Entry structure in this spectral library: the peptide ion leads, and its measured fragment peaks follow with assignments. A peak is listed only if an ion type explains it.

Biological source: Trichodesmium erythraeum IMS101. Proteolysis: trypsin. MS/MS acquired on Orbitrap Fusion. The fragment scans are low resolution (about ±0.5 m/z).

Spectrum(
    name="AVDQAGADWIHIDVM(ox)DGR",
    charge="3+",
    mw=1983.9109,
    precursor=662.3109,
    peak_mz=np.array([143.1,159.1,171.1,232.2,286.2,479.7,501.2,593.3,594.3,629.8,708.3,709.3,751.3,786.8,821.3,822.4,958.4,959.4,1071.5]),
    height=np.array([100,21,45,74,17,20,13,27,12,11,41,22,33,22,47,28,64,48,14]),
    ion=["a2","immonium W","b2","y2","b3","y8++","y13+++","y5","y5 isotope","y10++","y6","y6 isotope","y13++","y14++","y7","y7 isotope","y8","y8 isotope","y9"]
)
P(correct): 99%